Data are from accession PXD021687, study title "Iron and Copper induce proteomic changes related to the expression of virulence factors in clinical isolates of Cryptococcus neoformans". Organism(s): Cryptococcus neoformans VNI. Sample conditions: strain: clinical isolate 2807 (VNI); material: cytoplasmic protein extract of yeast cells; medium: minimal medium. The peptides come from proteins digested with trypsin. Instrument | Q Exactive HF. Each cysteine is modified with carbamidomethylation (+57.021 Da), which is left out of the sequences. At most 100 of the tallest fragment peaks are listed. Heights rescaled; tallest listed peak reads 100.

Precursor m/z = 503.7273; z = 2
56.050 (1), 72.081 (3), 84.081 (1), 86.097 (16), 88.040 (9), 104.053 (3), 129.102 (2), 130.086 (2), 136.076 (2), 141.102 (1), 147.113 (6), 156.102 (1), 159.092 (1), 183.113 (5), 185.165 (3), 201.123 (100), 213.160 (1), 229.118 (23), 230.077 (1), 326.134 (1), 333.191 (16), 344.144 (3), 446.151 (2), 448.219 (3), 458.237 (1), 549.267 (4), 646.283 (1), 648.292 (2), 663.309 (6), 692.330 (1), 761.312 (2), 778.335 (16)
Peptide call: DLDNTDWK (0.99)
Formula: C43H63N11O17 | Calculated mass: 1005.4403 Da | Precursor mass error: -0.3 ppm | Matched intensity: 90% | Cleavages seen: 6 of 7 | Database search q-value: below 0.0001 | Species: Cryptococcus neoformans | Neutral mass: 1005.440 Da
Marked peaks:
mz,ion
84.081,K-NH3 immonium
86.097,L/I immonium
88.040,a1
129.102,y1-H2O
130.086,y1-NH3
147.113,y1
159.092,W immonium
201.123,a2
229.118,b2
230.077,int DN
326.134,b3-H2O
333.191,y2
344.144,b3
446.151,int DNTD
448.219,y3
549.267,y4
646.283,y5-NH3
663.309,y5
761.312,y6-NH3
778.335,y6